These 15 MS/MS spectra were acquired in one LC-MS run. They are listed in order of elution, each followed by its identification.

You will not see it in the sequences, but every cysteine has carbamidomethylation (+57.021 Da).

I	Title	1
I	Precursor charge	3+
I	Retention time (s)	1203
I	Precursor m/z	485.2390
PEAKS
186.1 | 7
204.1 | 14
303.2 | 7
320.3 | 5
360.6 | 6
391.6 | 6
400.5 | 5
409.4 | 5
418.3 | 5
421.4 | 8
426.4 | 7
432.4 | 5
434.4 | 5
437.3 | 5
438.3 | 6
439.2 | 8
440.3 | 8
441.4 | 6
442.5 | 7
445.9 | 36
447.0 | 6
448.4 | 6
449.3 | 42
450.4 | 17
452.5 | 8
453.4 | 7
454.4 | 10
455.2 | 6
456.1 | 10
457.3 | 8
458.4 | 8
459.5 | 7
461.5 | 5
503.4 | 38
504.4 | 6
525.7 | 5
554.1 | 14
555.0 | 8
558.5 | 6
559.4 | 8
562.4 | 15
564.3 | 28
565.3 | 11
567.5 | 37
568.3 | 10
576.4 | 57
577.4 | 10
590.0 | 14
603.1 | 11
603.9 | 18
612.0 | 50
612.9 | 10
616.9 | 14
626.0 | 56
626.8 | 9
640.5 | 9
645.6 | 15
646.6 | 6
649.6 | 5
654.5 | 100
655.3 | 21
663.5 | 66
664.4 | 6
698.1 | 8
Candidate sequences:
1) RYEDRNESTVGK 99%
Modified residues: none
Elemental formula: C59H96N20O23
From protein: Flagellum targeting protein kharon1 (TCDM_03483, V5B3K7)
Explained peaks: 204.1 -> y2; 320.3 -> b2; 445.9 -> y8++; 449.3 -> b3; 450.4 -> b3 13C; 503.4 -> y9++; 564.3 -> b4; 565.3 -> b4 13C; 567.5 -> b9-H2O++ or y10++; 576.4 -> b9++; 616.9 -> b10-H2O++; 626.0 -> b10++; 654.5 -> b11++

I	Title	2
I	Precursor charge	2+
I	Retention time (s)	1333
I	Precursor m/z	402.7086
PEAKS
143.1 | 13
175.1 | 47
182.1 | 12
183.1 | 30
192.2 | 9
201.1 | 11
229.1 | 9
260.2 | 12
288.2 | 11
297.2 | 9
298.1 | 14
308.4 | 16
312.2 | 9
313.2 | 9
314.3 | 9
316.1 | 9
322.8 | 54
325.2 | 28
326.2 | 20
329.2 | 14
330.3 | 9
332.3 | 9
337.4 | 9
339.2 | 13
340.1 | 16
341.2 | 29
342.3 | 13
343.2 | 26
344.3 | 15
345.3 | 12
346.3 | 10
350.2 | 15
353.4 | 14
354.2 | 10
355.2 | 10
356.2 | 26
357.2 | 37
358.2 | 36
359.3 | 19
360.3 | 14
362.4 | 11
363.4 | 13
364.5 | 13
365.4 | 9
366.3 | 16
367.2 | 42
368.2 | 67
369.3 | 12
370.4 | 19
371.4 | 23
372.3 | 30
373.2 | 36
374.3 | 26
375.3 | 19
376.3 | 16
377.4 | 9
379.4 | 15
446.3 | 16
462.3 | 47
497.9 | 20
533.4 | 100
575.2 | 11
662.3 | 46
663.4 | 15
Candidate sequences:
1) AASEGELK 95%
Modified residues: none
Elemental formula: C33H57N9O14
Explained peaks: 143.1 -> b2; 260.2 -> y2; 341.2 -> b4-H2O; 367.2 -> y7++; 446.3 -> y4; 575.2 -> y5; 662.3 -> y6; 663.4 -> y6 13C

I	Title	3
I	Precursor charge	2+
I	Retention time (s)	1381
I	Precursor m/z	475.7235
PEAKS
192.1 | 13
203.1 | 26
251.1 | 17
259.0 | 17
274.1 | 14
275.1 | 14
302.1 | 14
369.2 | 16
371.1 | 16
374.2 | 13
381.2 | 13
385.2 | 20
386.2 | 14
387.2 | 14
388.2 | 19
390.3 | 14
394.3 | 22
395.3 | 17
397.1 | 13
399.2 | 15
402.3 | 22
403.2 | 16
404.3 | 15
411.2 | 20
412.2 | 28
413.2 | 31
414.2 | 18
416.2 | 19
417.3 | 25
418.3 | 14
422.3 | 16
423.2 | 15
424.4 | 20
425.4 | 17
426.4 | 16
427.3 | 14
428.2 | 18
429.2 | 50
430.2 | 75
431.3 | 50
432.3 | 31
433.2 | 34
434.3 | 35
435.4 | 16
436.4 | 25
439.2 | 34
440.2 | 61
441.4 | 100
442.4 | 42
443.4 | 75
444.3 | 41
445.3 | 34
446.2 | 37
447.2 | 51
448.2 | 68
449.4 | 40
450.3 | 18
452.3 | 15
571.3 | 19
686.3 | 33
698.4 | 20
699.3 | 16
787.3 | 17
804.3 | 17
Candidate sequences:
1) YTDHGVMK 90%
Modified residues: none
Elemental formula: C41H63N11O13S
From protein: RNA helicase (TCDM_04204, V5B1V6)
Explained peaks: 434.3 -> y4; 571.3 -> y5; 686.3 -> y6; 787.3 -> y7; 804.3 -> b7

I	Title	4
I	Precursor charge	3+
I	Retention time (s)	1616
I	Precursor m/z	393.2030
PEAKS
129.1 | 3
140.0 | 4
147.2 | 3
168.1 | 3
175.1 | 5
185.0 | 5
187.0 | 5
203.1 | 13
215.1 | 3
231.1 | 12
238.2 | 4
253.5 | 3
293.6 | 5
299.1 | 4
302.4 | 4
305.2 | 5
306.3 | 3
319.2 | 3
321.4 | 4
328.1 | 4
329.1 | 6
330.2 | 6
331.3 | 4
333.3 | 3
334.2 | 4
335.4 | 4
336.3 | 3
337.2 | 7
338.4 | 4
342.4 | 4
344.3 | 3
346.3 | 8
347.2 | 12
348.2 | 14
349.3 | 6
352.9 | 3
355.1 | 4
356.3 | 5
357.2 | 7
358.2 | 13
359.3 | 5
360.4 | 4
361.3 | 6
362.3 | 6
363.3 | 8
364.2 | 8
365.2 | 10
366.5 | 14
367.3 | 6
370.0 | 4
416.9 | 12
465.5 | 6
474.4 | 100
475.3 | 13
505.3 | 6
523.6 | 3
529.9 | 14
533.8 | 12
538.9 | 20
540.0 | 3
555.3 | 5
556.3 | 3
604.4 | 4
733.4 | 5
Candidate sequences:
1) TEDVEESIKK 99%
Modified residues: none
Elemental formula: C49H84N12O21
From protein: Heterogeneous nuclear ribonucleoprotein H/F (TCDM_07178, V5BF44)
Explained peaks: 147.2 -> y1; 203.1 -> a2; 231.1 -> b2; 346.3 -> b3; 358.2 -> y6-H2O++; 416.9 -> y7++; 474.4 -> y8++; 529.9 -> y9-H2O++; 538.9 -> y9++; 604.4 -> y5; 733.4 -> y6

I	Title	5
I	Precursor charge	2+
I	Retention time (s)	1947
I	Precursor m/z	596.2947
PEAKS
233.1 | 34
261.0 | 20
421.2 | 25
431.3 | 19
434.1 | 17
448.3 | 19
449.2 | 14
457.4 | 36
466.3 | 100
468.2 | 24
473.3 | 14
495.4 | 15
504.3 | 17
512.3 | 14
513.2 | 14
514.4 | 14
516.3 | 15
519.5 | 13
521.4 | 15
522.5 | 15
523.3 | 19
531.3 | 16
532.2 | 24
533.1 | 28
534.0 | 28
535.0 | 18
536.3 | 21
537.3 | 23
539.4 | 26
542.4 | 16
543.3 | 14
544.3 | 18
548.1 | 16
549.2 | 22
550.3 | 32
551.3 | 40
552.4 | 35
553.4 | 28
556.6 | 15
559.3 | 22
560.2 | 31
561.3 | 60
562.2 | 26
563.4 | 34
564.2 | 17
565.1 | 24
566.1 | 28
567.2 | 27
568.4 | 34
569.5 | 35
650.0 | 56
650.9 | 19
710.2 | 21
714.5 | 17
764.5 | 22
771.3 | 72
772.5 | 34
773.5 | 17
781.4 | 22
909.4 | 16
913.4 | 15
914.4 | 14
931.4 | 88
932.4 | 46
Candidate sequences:
1) FICGTTDIHK 98%
Modified residues: only the fixed ones
Elemental formula: C52H82N14O16S
From protein: 2-amino-3-ketobutyrate coenzyme A ligase, mitochondrial (TCDM_09537, V5BEA8)
Explained peaks: 233.1 -> a2; 261.0 -> b2; 421.2 -> b3; 466.3 -> y8++; 512.3 -> y4; 561.3 -> b5-H2O; 562.2 -> b5-H2O 13C; 714.5 -> y6; 771.3 -> y7; 931.4 -> y8; 932.4 -> y8 13C

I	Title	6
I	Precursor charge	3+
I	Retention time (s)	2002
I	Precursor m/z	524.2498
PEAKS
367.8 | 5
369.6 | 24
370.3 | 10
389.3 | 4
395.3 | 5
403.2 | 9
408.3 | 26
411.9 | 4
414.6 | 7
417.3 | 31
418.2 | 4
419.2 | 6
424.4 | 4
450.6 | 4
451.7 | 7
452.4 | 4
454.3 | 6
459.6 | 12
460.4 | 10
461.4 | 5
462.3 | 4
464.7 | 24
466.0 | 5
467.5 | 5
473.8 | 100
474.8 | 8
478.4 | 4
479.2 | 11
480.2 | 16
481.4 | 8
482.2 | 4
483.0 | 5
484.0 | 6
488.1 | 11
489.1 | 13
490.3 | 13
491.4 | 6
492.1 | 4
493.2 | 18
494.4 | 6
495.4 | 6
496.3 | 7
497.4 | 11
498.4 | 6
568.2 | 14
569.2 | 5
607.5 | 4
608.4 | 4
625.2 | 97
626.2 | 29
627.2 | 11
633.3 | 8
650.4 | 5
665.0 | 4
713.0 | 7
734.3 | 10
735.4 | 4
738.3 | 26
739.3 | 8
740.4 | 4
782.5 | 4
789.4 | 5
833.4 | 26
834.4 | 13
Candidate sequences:
1) SERPYTVLGNM[Oxidation]CK 99%
Modified residues: oxidation on M11
Elemental formula: C65H107N19O22S2
Explained peaks: 369.6 -> y6++; 408.3 -> b7-H2O++; 417.3 -> b7++; 419.2 -> y7++; 464.7 -> b8-H2O++; 473.8 -> b8++; 493.2 -> b9-H2O++; 568.2 -> y4; 569.2 -> y4 13C; 625.2 -> y5; 626.2 -> y5 13C; 633.3 -> b5; 734.3 -> b6; 735.4 -> b6 13C; 738.3 -> y6; 739.3 -> y6 13C; 833.4 -> b7; 834.4 -> b7 13C

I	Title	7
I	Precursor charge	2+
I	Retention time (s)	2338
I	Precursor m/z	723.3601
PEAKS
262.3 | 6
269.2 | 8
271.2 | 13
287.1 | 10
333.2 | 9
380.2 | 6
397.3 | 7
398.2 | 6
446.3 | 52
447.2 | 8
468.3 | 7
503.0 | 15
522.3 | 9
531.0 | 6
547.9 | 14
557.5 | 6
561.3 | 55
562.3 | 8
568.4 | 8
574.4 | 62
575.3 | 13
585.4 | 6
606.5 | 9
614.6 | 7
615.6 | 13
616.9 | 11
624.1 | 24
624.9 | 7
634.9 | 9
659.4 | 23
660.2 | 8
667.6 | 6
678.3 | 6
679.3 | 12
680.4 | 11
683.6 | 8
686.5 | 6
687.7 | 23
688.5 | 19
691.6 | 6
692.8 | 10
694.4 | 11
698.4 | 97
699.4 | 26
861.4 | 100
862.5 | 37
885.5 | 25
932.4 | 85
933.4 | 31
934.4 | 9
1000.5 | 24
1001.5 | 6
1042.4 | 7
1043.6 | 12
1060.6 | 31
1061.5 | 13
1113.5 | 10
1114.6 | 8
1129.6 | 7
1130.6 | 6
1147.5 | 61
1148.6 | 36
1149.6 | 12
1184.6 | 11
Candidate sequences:
1) AGAVSQAYHDLASR 99%
Modified residues: none
Elemental formula: C61H96N20O21
Explained peaks: 262.3 -> y2; 271.2 -> a4; 333.2 -> y3; 446.3 -> y4; 447.2 -> y4 13C; 531.0 -> y9++; 561.3 -> y5; 562.3 -> y5 13C; 568.4 -> b7-NH3; 574.4 -> y10++; 585.4 -> b7; 624.1 -> y11++; 659.4 -> y12++; 698.4 -> y6; 699.4 -> y6 13C; 861.4 -> y7; 862.5 -> y7 13C; 885.5 -> b9; 932.4 -> y8; 933.4 -> y8 13C; 1000.5 -> b10; 1001.5 -> b10 13C; 1043.6 -> y9-NH3; 1060.6 -> y9; 1061.5 -> y9 13C; 1113.5 -> b11; 1114.6 -> b11 13C; 1129.6 -> y10-H2O; 1147.5 -> y10; 1148.6 -> y10 13C; 1184.6 -> b12

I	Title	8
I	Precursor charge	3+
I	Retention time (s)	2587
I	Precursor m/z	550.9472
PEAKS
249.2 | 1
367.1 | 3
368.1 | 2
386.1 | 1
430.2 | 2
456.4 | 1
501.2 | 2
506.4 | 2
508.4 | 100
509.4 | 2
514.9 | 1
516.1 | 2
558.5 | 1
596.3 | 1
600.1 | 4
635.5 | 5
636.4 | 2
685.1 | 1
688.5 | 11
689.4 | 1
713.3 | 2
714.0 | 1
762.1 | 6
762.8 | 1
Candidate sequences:
1) GAPGVAADLSHICSPAK 90%
Modified residues: only the fixed ones
Elemental formula: C70H115N21O23S
From protein: Malate dehydrogenase (TCDM_04026, V5BHN5)
Explained peaks: 506.4 -> b7-H2O; 508.4 -> y15+++; 600.1 -> y11++; 635.5 -> y12++; 762.1 -> y15++

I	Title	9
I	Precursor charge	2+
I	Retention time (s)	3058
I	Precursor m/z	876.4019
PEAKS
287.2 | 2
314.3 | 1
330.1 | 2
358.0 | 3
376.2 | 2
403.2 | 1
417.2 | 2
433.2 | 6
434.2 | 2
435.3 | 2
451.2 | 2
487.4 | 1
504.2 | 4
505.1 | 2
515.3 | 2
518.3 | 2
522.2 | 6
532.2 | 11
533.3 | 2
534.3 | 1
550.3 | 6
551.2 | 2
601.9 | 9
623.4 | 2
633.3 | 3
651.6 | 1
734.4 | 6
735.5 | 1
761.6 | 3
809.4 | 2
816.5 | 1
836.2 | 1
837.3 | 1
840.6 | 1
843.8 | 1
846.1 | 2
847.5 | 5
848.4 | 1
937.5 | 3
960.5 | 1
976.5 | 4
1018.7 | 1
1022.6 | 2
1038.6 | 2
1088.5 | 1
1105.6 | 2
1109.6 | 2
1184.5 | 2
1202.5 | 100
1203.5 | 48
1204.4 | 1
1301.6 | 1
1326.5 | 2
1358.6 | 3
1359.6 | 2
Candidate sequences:
1) ETYGVPEELTDDEVR 99%
Modified residues: none
Elemental formula: C74H114N18O31
From protein: Prostaglandin F2alpha synthase (TCDM_00059, V5BT91)
Explained peaks: 376.2 -> b3-H2O; 403.2 -> y3; 433.2 -> b4-H2O; 434.2 -> b4-H2O 13C; 451.2 -> b4; 518.3 -> y4; 522.2 -> a5; 532.2 -> b5-H2O; 533.3 -> b5-H2O 13C; 550.3 -> b5; 551.2 -> b5 13C; 601.9 -> y10++; 633.3 -> y5; 734.4 -> y6; 735.5 -> y6 13C; 761.6 -> y13++; 847.5 -> y7; 848.4 -> y7 13C; 976.5 -> y8; 1105.6 -> y9; 1202.5 -> y10; 1203.5 -> y10 13C; 1358.6 -> y12; 1359.6 -> y12 13C

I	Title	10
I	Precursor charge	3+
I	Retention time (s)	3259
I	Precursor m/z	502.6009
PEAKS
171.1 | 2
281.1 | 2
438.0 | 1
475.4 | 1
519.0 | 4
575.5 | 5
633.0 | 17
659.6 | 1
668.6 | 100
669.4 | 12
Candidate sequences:
1) GLADISTEMKELAK 90%
Modified residues: none
Elemental formula: C64H112N16O23S
From protein: dihydrolipoyllysine-residue acetyltransferase (TCDM_04768, V5BFP9)
Explained peaks: 171.1 -> b2; 519.0 -> y9++; 575.5 -> y10++; 633.0 -> y11++; 668.6 -> y12++

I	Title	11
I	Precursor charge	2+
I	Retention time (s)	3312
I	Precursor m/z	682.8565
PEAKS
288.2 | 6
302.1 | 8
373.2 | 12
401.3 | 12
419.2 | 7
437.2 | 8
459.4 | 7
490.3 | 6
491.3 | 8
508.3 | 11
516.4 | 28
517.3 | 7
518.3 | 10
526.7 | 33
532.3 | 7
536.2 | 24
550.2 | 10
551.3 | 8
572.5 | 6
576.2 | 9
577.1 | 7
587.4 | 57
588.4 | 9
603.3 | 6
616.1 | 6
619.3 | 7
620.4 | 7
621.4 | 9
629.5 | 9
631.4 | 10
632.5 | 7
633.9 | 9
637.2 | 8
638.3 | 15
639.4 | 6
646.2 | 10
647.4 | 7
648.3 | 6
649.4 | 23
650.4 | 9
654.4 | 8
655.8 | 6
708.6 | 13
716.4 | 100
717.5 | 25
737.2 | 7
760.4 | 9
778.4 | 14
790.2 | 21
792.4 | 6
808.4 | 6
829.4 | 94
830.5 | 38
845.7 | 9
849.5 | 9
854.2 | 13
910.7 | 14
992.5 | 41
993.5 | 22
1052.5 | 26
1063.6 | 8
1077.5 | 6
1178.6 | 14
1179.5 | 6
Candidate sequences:
1) VSDAYLEADILR 99%
Modified residues: none
Elemental formula: C60H97N15O21
From protein: RESC1/2 CYTH-like domain-containing protein (TCDM_07183, V5BAI0)
Explained peaks: 288.2 -> y2; 302.1 -> b3; 373.2 -> b4; 401.3 -> y3; 508.3 -> a5; 516.4 -> y4; 517.3 -> y4 13C; 518.3 -> b5-H2O; 532.3 -> y9++; 536.2 -> b5; 587.4 -> y5; 588.4 -> y5 13C; 631.4 -> b6-H2O; 649.4 -> b6; 650.4 -> b6 13C; 716.4 -> y6; 717.5 -> y6 13C; 760.4 -> b7-H2O; 778.4 -> b7; 829.4 -> y7; 830.5 -> y7 13C; 849.5 -> b8; 992.5 -> y8; 993.5 -> y8 13C; 1063.6 -> y9; 1077.5 -> b10; 1178.6 -> y10; 1179.5 -> y10 13C

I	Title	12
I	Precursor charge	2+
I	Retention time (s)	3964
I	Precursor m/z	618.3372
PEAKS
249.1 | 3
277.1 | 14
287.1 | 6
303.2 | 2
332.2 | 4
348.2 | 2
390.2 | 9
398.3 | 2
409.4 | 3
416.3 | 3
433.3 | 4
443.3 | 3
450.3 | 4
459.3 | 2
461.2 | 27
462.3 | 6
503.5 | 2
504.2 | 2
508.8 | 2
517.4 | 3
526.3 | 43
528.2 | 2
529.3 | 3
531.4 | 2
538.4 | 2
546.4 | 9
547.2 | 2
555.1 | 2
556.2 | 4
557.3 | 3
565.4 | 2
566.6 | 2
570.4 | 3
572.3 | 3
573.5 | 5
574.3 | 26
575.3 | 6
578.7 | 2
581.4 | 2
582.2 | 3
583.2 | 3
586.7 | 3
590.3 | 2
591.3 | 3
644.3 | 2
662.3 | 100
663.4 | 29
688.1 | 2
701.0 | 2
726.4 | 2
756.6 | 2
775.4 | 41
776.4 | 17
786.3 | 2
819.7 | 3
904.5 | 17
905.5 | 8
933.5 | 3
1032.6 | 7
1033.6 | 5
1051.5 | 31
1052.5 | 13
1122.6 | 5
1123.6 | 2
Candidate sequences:
1) IAFELPDFVGK 99%
Modified residues: none
Elemental formula: C60H90N12O16
From protein: Major vault protein (TCDM_04639, V5B0K2)
Explained peaks: 303.2 -> y3; 332.2 -> b3; 443.3 -> b4-H2O; 450.3 -> y4; 461.2 -> b4; 462.3 -> b4 13C; 526.3 -> y9++; 546.4 -> a5; 556.2 -> b5-H2O; 565.4 -> y5; 574.3 -> b5; 575.3 -> b5 13C; 644.3 -> y6-H2O; 662.3 -> y6; 663.4 -> y6 13C; 775.4 -> y7; 776.4 -> y7 13C; 904.5 -> y8; 905.5 -> y8 13C; 933.5 -> b8; 1032.6 -> b9; 1051.5 -> y9; 1052.5 -> y9 13C; 1122.6 -> y10; 1123.6 -> y10 13C

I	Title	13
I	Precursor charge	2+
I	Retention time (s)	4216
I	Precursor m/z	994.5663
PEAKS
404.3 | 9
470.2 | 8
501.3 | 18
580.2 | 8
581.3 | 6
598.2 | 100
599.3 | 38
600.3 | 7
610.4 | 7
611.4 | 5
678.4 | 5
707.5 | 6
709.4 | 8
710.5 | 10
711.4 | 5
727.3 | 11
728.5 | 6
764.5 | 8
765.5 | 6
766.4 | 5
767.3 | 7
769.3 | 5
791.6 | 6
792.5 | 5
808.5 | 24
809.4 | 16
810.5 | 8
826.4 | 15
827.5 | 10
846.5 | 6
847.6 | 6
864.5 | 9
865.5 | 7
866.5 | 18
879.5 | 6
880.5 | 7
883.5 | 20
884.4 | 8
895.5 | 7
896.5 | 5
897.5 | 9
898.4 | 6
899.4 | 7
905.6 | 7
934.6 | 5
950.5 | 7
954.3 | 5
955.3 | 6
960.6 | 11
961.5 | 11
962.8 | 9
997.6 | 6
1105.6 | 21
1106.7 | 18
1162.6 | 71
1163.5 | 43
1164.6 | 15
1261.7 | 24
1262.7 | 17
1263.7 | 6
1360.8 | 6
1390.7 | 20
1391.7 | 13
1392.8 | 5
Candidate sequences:
1) NVLTSLVVGIPSPLPPPCK 98%
Modified residues: only the fixed ones
Elemental formula: C91H154N22O25S
From protein: Putative 2-aminoethylphosphonate:pyruvateaminotransferase-likeprotein,putative (TCDM_03985, V5BMH1)
Explained peaks: 404.3 -> y3; 501.3 -> y4; 580.2 -> y5-H2O; 598.2 -> y5; 599.3 -> y5 13C; 610.4 -> b6-H2O; 709.4 -> b7-H2O; 710.5 -> b7-NH3; 727.3 -> b7; 728.5 -> b7 13C; 808.5 -> y7 or b8-H2O; 826.4 -> b8; 866.5 -> b9-NH3; 883.5 -> b9; 884.4 -> b9 13C; 895.5 -> y8; 896.5 -> y8 13C; 1105.6 -> y10; 1106.7 -> y10 13C; 1162.6 -> y11; 1163.5 -> y11 13C; 1261.7 -> y12; 1262.7 -> y12 13C; 1360.8 -> y13; 1390.7 -> b14; 1391.7 -> b14 13C

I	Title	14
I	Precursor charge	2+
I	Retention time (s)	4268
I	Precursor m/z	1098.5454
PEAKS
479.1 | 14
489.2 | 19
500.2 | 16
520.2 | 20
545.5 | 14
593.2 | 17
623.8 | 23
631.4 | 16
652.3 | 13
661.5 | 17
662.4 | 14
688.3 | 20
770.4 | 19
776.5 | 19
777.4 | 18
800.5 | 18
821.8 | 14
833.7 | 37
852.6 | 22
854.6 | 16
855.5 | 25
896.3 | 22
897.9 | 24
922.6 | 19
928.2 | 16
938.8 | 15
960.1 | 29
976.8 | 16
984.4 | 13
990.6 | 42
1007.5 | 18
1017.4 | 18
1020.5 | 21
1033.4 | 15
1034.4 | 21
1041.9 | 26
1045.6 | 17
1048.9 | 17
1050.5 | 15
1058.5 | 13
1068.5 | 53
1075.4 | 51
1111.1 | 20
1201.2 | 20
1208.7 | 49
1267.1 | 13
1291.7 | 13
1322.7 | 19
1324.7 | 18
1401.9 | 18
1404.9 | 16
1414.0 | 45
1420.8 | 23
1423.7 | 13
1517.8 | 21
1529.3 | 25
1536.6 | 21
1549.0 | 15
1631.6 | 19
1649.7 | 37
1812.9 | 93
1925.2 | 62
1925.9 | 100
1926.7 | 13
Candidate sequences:
1) [Acetyl]-TTIGTYNEEGVNVDLYIPR 90%
Modified residues: acetylation on the N-terminus
Elemental formula: C97H150N24O34
From protein: 40S ribosomal protein S21 (TCDM_00667, V5BWF3)
Explained peaks: 661.5 -> y5; 776.5 -> y6 or b7-NH3; 922.6 -> b8; 976.8 -> y17++; 1033.4 -> b9-H2O; 1034.4 -> b9-NH3; 1420.8 -> b13; 1517.8 -> y13 or b14-H2O; 1925.2 -> b17

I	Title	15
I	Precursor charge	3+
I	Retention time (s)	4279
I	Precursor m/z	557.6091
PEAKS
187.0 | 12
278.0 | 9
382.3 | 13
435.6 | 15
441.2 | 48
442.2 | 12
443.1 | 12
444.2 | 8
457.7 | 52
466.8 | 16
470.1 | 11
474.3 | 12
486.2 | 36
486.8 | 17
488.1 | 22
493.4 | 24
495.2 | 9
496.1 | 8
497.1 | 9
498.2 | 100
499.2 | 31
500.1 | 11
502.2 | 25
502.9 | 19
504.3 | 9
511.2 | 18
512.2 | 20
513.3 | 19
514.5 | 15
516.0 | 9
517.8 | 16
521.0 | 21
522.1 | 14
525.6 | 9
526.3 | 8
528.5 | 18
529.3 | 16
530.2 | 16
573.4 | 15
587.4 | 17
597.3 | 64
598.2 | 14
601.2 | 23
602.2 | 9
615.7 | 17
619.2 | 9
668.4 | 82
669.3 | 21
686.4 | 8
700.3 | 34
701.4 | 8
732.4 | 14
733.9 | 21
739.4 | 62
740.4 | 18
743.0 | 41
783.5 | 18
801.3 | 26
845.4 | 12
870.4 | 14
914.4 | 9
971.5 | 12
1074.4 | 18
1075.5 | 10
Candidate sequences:
1) DASDVLVTMAAVGYMK 99%
Modified residues: none
Elemental formula: C72H119N17O24S2
From protein: Glycosomal membrane protein (TCDM_14211, V5BEE7)
Explained peaks: 187.0 -> b2; 278.0 -> y2; 435.6 -> y8++; 441.2 -> y3; 442.2 -> y3 13C; 457.7 -> b9-H2O++; 466.8 -> b9++; 470.1 -> b5-H2O; 486.2 -> y9++; 488.1 -> b5; 493.4 -> b10-H2O++; 498.2 -> y4; 499.2 -> y4 13C; 502.2 -> b10++; 587.4 -> b12++; 597.3 -> y5; 598.2 -> y5 13C; 601.2 -> b6; 602.2 -> b6 13C; 615.7 -> b13++; 668.4 -> y6; 669.3 -> y6 13C; 700.3 -> b7; 701.4 -> b7 13C; 739.4 -> y7; 740.4 -> y7 13C; 743.0 -> y14++; 801.3 -> b8; 870.4 -> y8; 914.4 -> b9-H2O; 971.5 -> y9; 1074.4 -> b11; 1075.5 -> b11 13C

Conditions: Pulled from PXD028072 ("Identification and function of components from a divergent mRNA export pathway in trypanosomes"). The material is from Trypanosoma cruzi Dm28c. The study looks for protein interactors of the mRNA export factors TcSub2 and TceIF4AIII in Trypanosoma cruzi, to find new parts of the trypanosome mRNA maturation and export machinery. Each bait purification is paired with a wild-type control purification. Recorded for this sample: strain: Dm28c; genotype: wild type. Peptides were generated by digestion with trypsin. Note that the instrument was LTQ Orbitrap XL ETD. Fragment masses are of low resolution, good to about 0.5 m/z.